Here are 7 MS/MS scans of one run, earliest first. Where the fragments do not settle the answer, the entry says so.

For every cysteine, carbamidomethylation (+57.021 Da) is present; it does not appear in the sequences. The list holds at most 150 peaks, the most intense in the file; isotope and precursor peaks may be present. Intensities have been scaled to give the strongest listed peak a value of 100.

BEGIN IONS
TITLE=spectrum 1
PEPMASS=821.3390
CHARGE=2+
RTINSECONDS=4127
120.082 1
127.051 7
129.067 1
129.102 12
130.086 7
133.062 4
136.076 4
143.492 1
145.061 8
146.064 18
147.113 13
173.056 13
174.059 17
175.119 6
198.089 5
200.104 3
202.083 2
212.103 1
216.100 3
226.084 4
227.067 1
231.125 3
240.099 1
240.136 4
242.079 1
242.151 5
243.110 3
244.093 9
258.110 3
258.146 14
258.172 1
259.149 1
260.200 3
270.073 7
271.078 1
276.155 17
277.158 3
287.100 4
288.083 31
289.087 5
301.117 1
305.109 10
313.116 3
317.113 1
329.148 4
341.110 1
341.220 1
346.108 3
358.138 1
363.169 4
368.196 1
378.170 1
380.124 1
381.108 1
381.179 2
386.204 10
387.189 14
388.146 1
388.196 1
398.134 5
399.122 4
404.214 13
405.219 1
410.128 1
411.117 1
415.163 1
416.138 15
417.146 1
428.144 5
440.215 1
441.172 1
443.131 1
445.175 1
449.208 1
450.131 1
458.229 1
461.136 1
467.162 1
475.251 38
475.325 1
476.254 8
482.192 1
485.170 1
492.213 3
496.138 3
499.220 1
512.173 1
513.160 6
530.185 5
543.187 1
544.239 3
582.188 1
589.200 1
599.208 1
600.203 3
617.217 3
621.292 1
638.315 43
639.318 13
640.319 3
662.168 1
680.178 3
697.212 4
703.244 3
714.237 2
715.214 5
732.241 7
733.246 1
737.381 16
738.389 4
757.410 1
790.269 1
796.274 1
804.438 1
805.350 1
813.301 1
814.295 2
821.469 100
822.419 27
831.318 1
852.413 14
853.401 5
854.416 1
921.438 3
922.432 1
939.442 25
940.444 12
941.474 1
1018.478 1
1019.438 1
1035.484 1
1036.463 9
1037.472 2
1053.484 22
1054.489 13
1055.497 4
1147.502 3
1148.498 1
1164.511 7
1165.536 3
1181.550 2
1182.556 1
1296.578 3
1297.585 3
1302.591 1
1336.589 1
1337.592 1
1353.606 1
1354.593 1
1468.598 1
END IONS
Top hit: [Carbamyl]-MNGDQNSDVYAQEK, probability 90%
Elemental formula: C65H100N20O28S
Theoretical neutral mass: 1640.6737 Da
Explained intensity: 52%
Organism: Homo sapiens
Observed mass: 1640.663 Da
What each peak is:
147.11: y(1) +K
276.16: y(2) +E
404.21: y(3) +Q
475.25: y(4) +A
638.32: y(5) +Y
737.38: y(6) +V
852.41: y(7) +D
939.44: y(8) +S
1053.48: y(9) +N
1181.55: y(10) +Q
1296.58: y(11) +D
1353.61: y(12) +G
461.14: b(4)
589.20: b(5) +Q
703.24: b(6) +N
790.27: b(7) +S
129.10: y(1)-H2O
130.09: y(1)-NH3
258.15: y(2)-H2O
386.20: y(3)-H2O
387.19: y(3)-NH3
458.23: y(4)-NH3
621.29: y(5)-NH3
921.44: y(8)-H2O
1035.48: y(9)-H2O
1036.46: y(9)-NH3
1164.51: y(10)-NH3
1336.59: y(12)-NH3
443.13: b(4)-H2O
145.06: GD-CO internal
173.06: GD internal
200.10: AQ internal
202.08: NS internal
216.10: DQ-CO internal
240.10: QE-H2O internal
243.11: QN internal
244.09: DQ internal
258.11: QE internal
287.10: NGD internal
301.12: GDQ internal
329.15: AQE internal
358.14: DQN internal
363.17: YAQ internal
136.08: imm. Y
259.15: y(2)-H2O isotope
277.16: y(2) isotope
388.20: y(3)-NH3 isotope
405.22: y(3) isotope
476.25: y(4) isotope
639.32: y(5) isotope
640.32: y(5) 2nd isotope
738.39: y(6) isotope
940.44: y(8) isotope
1037.47: y(9)-NH3 isotope
1054.49: y(9) isotope
1055.50: y(9) 2nd isotope
1182.56: y(10) isotope
1297.59: y(11) isotope
1337.59: y(12)-NH3 isotope

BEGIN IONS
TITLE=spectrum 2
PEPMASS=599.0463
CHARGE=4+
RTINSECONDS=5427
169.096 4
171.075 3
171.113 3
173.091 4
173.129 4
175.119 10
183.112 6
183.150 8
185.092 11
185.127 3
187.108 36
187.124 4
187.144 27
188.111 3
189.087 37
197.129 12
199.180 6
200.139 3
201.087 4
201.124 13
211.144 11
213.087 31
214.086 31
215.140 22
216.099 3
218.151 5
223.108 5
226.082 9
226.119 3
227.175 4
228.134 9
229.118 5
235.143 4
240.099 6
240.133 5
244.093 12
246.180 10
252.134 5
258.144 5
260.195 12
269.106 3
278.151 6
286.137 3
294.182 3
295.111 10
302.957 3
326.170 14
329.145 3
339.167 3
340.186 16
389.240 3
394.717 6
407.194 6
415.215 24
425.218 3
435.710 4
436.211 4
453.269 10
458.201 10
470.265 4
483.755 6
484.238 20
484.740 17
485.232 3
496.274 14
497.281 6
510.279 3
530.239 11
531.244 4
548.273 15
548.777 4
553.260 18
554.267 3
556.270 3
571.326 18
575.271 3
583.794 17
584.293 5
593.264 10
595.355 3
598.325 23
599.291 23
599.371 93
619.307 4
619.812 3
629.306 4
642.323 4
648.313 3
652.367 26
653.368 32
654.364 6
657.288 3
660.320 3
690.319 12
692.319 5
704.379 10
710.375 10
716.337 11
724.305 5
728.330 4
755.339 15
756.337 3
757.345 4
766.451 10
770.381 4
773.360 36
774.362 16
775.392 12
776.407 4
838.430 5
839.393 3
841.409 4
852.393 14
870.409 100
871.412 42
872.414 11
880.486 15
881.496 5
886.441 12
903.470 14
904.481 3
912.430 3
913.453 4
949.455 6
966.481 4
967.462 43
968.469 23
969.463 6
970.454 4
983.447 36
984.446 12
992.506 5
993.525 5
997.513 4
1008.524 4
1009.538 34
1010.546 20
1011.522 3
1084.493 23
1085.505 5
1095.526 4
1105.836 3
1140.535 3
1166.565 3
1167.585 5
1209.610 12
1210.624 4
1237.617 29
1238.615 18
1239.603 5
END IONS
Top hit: STPDLLRDQQEAAPPGSVDHMK as its M+1 isotope, probability 90%
Elemental formula: C100H162N30O36S
Theoretical neutral mass: 2391.1489 Da
Explained intensity: 32%
Organism: Homo sapiens
Observed mass: 2392.156 Da (M+1 peak)
What each peak is:
278.15: y(2) +MK
415.22: y(3) +H
530.24: y(4) +D
629.31: y(5) +V
716.34: y(6) +S
773.36: y(7) +G
870.41: y(8) +P
435.71: y(8)^2+
967.46: y(9) +P
484.24: y(9)^2+
189.09: b(2) +ST
286.14: b(3) +P
642.32: b(11)^2+
755.34: y(7)-H2O
852.39: y(8)-H2O
949.46: y(9)-H2O
171.08: b(2)-H2O
1008.52: b(9)-H2O
258.14: a(3)
240.13: AAP internal
252.13: PPG internal
326.17: PDL internal
329.15: QEA internal
339.17: PPGS internal
553.26: PPGSVD internal
593.26: PGSVDH internal
595.36: PDLLR internal
436.21: y(8)^2+ isotope
484.74: y(9)^2+ isotope
531.24: y(4) isotope
554.27: PPGSVD internal isotope
756.34: y(7)-H2O isotope
774.36: y(7) isotope
871.41: y(8) isotope
872.41: y(8) 2nd isotope
968.47: y(9) isotope

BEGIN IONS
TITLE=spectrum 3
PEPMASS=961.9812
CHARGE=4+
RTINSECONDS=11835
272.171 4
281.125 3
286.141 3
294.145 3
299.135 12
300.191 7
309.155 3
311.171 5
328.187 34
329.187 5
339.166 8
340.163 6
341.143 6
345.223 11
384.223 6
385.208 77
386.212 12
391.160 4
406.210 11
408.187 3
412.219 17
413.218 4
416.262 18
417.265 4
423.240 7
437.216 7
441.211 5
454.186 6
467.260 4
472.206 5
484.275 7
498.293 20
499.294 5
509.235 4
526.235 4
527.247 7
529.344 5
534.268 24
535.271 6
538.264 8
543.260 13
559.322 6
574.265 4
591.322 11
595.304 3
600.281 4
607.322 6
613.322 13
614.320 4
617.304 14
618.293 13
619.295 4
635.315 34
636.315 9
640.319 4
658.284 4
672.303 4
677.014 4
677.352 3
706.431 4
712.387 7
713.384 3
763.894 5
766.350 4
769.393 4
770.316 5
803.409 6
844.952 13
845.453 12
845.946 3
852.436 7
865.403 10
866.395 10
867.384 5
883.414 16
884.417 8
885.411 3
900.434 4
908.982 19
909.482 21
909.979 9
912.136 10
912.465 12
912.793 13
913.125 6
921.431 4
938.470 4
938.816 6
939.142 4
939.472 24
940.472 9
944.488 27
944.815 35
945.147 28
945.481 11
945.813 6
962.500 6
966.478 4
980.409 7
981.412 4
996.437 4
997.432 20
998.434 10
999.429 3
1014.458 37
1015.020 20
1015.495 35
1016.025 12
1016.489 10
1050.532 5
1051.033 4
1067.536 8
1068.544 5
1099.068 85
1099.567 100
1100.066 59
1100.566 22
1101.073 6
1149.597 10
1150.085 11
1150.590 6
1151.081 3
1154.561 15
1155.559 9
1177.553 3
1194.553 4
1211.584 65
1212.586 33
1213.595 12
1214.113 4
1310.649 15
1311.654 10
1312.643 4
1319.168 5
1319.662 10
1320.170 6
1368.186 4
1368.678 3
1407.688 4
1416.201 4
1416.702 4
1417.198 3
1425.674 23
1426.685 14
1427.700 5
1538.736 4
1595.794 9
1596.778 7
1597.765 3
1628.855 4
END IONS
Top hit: ENLDPSNLMPPPNQTPAPDQPFALSTVREESSIPR, probability 90%
Elemental formula: C166H262N46O57S
Theoretical neutral mass: 3843.8738 Da
Explained intensity: 58%
Organism: Homo sapiens
Observed mass: 3843.896 Da
What each peak is:
272.17: y(2) +PR
559.32: y(5) +SSI
844.95: y(15)^2+
908.98: y(16)^2+ +Q
966.48: y(17)^2+ +D
1015.02: y(18)^2+ +P
677.01: y(18)^3+
1050.53: y(19)^2+ +A
1099.07: y(20)^2+ +P
1149.60: y(21)^2+ +T
1319.17: y(24)^2+ +PNQ
912.14: y(25)^3+ +P
1416.20: y(26)^2+ +P
944.49: y(26)^3+
472.21: b(4)
883.41: b(8)
1014.46: b(9) +M
1310.65: y(24)-NH3^2+
1407.69: y(26)-NH3^2+
339.17: b(3)-H2O
454.19: b(4)-H2O
865.40: b(8)-H2O
866.40: b(8)-NH3
996.44: b(9)-H2O
997.43: b(9)-NH3
281.13: PSN-H2O internal
299.14: PSN internal
309.16: PPN internal
340.16: PNQ internal
341.14: PDQ internal
385.21: SSIP internal
406.21: PPPN internal
412.22: PSNL internal
437.22: PPNQ internal
441.21: PNQT internal
509.24: PAPDQ internal
534.27: PPPNQ internal
538.26: PPNQT internal
543.26: PSNLM internal
635.32: PPPNQT internal
386.21: SSIP internal isotope
413.22: PSNL internal isotope
535.27: PPPNQ internal isotope
636.32: PPPNQT internal isotope
677.35: y(18)^3+ isotope
845.45: y(15)^2+ isotope
884.42: b(8) isotope
909.48: y(16)^2+ isotope
909.98: y(16)^2+ 2nd isotope
912.47: y(25)^3+ isotope
912.79: y(25)^3+ 2nd isotope
913.13: y(25)^3+ 3rd isotope
944.82: y(26)^3+ isotope
945.15: y(26)^3+ 2nd isotope
945.48: y(26)^3+ 3rd isotope
998.43: b(9)-NH3 isotope
999.43: b(9)-NH3 2nd isotope
1051.03: y(19)^2+ isotope
1099.57: y(20)^2+ isotope
1100.07: y(20)^2+ 2nd isotope
1100.57: y(20)^2+ 3rd isotope
1319.66: y(24)^2+ isotope
1320.17: y(24)^2+ 2nd isotope
1416.70: y(26)^2+ isotope
1417.20: y(26)^2+ 2nd isotope

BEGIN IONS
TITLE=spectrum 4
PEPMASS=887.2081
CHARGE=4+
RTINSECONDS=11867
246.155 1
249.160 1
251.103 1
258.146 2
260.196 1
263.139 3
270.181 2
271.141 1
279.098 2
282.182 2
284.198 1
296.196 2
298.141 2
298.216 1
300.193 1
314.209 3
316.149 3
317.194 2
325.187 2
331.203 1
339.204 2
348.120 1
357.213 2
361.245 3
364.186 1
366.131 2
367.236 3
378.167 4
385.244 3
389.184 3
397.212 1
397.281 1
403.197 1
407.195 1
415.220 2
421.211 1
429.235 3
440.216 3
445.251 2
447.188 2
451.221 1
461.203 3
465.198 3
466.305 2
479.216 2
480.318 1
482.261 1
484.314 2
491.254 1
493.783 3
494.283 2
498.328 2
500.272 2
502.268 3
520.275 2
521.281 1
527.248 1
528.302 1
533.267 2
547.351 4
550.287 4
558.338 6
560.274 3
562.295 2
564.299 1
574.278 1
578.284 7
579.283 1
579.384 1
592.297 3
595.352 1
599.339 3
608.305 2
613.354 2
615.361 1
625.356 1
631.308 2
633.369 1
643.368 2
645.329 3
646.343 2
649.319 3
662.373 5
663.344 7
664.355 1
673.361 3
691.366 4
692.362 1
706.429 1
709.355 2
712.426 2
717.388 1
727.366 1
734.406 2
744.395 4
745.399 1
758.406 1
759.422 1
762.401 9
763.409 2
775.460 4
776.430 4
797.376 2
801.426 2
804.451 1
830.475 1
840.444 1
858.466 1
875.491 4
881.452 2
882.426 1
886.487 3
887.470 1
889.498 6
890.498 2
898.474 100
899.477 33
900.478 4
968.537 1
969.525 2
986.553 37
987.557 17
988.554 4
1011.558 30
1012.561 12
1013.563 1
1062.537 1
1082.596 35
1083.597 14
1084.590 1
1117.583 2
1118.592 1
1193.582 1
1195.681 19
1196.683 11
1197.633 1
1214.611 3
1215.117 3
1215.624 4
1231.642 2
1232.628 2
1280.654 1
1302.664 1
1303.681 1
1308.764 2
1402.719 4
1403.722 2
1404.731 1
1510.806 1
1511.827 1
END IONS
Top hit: VGLSYIYNTVQQHKPEQGSLANMPNLDSVTLK as its M+1 isotope, probability 30%; or VGLSYIYN[Deamidated]TVQQHKPEQGSLANMPNLDSVTLK, probability 20%; or VGLSYIYNTVQQHKPEQ[Deamidated]GSLANMPNLDSVTLK, probability 10%; or VGLSYIYNTVQQHKPEQGSLAN[Deamidated]MPNLDSVTLK, probability 10%; or none of these, probability 30%
Observed mass: 3544.803 Da (M+1 peak)
What each peak is for the leading candidate:
260.20: y(2) +LK
361.25: y(3) +T
547.35: y(5) +SV
662.37: y(6) +D
775.46: y(7) +L
889.50: y(8) +N
445.25: y(8)^2+
986.55: y(9) +P
493.78: y(9)^2+
1117.58: y(10) +M
1231.64: y(11) +N
1302.66: y(12) +A
270.18: b(3) +VGL
357.21: b(4) +S
520.28: b(5) +Y
633.37: b(6) +I
1214.61: b(22)^2+
968.54: y(9)-H2O
969.53: y(9)-NH3
550.29: y(10)-H2O^2+
339.20: b(4)-H2O
502.27: b(5)-H2O
615.36: b(6)-H2O
494.28: y(9)^2+ isotope
521.28: b(5) isotope
890.50: y(8) isotope
987.56: y(9) isotope
988.55: y(9) 2nd isotope
1118.59: y(10) isotope
1215.12: b(22)^2+ isotope
1215.62: b(22)^2+ 2nd isotope

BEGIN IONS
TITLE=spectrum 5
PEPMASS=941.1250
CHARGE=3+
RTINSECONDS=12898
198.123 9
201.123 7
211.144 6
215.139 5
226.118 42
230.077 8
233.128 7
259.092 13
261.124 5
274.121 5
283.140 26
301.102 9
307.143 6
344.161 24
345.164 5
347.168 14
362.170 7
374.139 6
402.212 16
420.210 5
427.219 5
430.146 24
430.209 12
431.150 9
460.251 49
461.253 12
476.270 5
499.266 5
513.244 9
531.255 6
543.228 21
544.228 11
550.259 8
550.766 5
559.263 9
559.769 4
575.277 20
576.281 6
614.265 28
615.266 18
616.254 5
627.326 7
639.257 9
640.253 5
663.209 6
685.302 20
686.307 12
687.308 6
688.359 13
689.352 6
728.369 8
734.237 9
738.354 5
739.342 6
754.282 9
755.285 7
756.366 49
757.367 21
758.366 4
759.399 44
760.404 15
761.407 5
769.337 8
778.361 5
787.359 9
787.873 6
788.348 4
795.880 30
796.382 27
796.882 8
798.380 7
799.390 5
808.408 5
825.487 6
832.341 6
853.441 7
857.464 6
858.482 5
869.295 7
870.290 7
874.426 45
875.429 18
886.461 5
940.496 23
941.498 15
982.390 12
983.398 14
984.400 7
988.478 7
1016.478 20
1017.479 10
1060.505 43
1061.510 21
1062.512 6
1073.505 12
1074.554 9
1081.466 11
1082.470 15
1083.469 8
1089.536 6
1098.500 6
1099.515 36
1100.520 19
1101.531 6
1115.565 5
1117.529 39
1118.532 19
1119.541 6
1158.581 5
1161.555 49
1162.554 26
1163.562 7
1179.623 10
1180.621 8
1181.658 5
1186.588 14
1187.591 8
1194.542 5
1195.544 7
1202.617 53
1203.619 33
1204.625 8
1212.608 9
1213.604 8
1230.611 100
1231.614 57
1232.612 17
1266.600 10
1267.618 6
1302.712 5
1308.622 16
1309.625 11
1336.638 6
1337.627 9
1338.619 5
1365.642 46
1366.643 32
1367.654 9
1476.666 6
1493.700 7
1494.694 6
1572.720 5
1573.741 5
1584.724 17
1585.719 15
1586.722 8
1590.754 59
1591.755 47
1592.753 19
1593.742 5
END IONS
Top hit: DNIRQEPYTLPQGFTWDALDLGDR as its M+1 isotope, probability 90%
Elemental formula: C125H186N34O41
Theoretical neutral mass: 2819.3515 Da
Explained intensity: 68%
Organism: Homo sapiens
Observed mass: 2820.353 Da (M+1 peak)
What each peak is:
347.17: y(3) +GDR
460.25: y(4) +L
575.28: y(5) +D
688.36: y(6) +L
759.40: y(7) +A
874.43: y(8) +D
1060.51: y(9) +W
1161.56: y(10) +T
1308.62: y(11) +F
1365.64: y(12) +G
1493.70: y(13) +Q
1590.75: y(14) +P
795.88: y(14)^2+
230.08: b(2) +DN
499.27: b(4) +IR
627.33: b(5) +Q
756.37: b(6) +E
1016.48: b(8) +PY
1117.53: b(9) +T
559.26: b(9)^2+
1230.61: b(10) +L
728.37: b(12)^2+ +PQ
1476.67: y(13)-NH3
1573.74: y(14)-NH3
738.35: b(6)-H2O
739.34: b(6)-NH3
1099.52: b(9)-H2O
550.26: b(9)-H2O^2+
1212.61: b(10)-H2O
988.48: a(8)
1089.54: a(9)
1202.62: a(10)
198.12: PQ-CO internal
211.14: LP internal
215.14: TL internal
226.12: PQ internal
233.13: PY-CO internal
261.12: PY internal
283.14: PQG internal
344.16: PYT-H2O internal
362.17: PYT internal
430.21: PQGF internal
531.26: PQGFT internal
345.16: PYT-H2O internal isotope
461.25: y(4) isotope
559.77: b(9)^2+ isotope
576.28: y(5) isotope
757.37: b(6) isotope
758.37: b(6) 2nd isotope
760.40: y(7) isotope
761.41: y(7) 2nd isotope
796.38: y(14)^2+ isotope
796.88: y(14)^2+ 2nd isotope
875.43: y(8) isotope
1017.48: b(8) isotope
1061.51: y(9) isotope
1062.51: y(9) 2nd isotope
1100.52: b(9)-H2O isotope
1101.53: b(9)-H2O 2nd isotope
1118.53: b(9) isotope
1119.54: b(9) 2nd isotope
1162.55: y(10) isotope
1163.56: y(10) 2nd isotope
1203.62: a(10) isotope
1204.63: a(10) 2nd isotope
1213.60: b(10)-H2O isotope
1231.61: b(10) isotope
1232.61: b(10) 2nd isotope
1309.63: y(11) isotope
1366.64: y(12) isotope
1367.65: y(12) 2nd isotope
1494.69: y(13) isotope
1591.76: y(14) isotope
1592.75: y(14) 2nd isotope

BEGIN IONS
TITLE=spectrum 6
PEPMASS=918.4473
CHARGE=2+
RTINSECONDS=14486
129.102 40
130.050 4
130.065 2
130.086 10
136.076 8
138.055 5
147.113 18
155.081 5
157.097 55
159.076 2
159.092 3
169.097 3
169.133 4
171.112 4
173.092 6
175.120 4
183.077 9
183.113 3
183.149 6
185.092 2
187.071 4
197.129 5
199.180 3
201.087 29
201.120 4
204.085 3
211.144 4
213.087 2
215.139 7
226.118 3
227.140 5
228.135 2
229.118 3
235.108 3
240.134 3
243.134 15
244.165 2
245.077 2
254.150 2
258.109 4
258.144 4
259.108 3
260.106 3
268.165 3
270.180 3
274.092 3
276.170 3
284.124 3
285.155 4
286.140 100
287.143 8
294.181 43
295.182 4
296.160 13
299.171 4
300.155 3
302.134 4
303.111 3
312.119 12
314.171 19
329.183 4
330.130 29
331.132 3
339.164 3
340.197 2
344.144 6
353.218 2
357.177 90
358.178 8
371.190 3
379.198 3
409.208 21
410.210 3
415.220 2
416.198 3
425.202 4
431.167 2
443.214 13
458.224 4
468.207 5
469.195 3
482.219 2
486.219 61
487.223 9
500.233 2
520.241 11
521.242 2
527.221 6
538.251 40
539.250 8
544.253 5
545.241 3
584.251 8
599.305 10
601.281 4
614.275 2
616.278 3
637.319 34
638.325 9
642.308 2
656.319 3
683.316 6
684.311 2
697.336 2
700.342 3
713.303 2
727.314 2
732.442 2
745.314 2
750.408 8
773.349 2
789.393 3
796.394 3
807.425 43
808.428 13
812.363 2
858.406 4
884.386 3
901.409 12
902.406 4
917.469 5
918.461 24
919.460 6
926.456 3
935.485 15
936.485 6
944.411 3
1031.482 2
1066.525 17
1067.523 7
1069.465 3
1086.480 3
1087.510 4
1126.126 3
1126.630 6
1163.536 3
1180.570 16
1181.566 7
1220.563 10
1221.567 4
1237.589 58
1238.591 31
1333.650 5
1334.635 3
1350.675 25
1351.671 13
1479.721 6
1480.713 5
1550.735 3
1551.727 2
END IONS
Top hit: [Carbamyl]-LEAELGNMQGLVEDFK, probability 99%
Elemental formula: C79H126N20O28S
Theoretical neutral mass: 1834.8771 Da
Explained intensity: 81%
Organism: Homo sapiens
Observed mass: 1834.880 Da
What each peak is:
147.11: y(1) +K
294.18: y(2) +F
409.21: y(3) +D
538.25: y(4) +E
637.32: y(5) +V
750.41: y(6) +L
807.43: y(7) +G
935.49: y(8) +Q
1066.53: y(9) +M
1180.57: y(10) +N
1237.59: y(11) +G
1350.68: y(12) +L
1479.72: y(13) +E
157.10: b(1) +[Carbamyl]-L
286.14: b(2) +E
357.18: b(3) +A
486.22: b(4) +E
599.31: b(5) +L
656.32: b(6) +G
901.41: b(8) +NM
1086.48: b(10) +QG
130.09: y(1)-NH3
276.17: y(2)-H2O
520.24: y(4)-H2O
1163.54: y(10)-NH3
1220.56: y(11)-NH3
1333.65: y(12)-NH3
339.16: b(3)-H2O
468.21: b(4)-H2O
884.39: b(8)-NH3
1069.47: b(10)-NH3
129.10: a(1)
258.14: a(2)
329.18: a(3)
458.22: a(4)
171.11: LG internal
173.09: EA-CO internal
183.08: EA-H2O internal
201.09: EA internal
215.14: EL-CO internal
229.12: VE internal
243.13: EL internal
245.08: ED internal
260.11: MQ internal
270.18: GLV internal
285.16: LGN internal
296.16: AEL-H2O internal
299.17: QGL internal
300.16: ELG internal
303.11: GNM internal
312.12: EAE-H2O internal
314.17: AEL internal
330.13: EAE internal
344.14: VED internal
371.19: AELG internal
416.20: LGNM internal
431.17: GNMQ internal
443.21: EAEL internal
287.14: b(2) isotope
295.18: y(2) isotope
331.13: EAE internal isotope
358.18: b(3) isotope
410.21: y(3) isotope
487.22: b(4) isotope
521.24: y(4)-H2O isotope
539.25: y(4) isotope
638.33: y(5) isotope
808.43: y(7) isotope
902.41: b(8) isotope
936.49: y(8) isotope
1067.52: y(9) isotope
1181.57: y(10) isotope
1221.57: y(11)-NH3 isotope
1238.59: y(11) isotope
1351.67: y(12) isotope
1480.71: y(13) isotope

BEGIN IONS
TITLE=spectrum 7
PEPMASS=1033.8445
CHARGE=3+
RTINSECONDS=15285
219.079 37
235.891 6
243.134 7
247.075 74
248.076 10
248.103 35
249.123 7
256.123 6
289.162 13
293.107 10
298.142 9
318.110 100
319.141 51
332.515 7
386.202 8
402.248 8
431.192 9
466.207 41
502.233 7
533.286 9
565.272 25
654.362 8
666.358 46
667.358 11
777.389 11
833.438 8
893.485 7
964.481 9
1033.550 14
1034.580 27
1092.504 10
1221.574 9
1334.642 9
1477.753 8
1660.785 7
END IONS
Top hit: [Carbamyl]-GFAFVEYEVPEAAQLALEQMNSVMLGGR, probability 90%
Elemental formula: C137H211N35O43S2
Theoretical neutral mass: 3098.4841 Da
Explained intensity: 35%
Organism: Homo sapiens
Observed mass: 3098.512 Da
What each peak is:
289.16: y(3) +GGR
402.25: y(4) +L
533.29: y(5) +M
833.44: y(8) +NSV
964.48: y(9) +M
1221.57: y(11) +EQ
1334.64: y(12) +L
248.10: b(2) +[Carbamyl]-GF
319.14: b(3) +A
466.21: b(4) +F
565.27: b(5) +V
298.14: PEA internal
502.23: LEQM internal

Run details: The material is from Homo sapiens. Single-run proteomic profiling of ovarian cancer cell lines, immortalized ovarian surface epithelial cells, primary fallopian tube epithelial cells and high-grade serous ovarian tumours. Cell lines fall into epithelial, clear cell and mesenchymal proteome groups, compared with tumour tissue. Sample details: material: cell line; strain: JHOS4. The peptides come from proteins digested with trypsin. Fragmentation | HCD.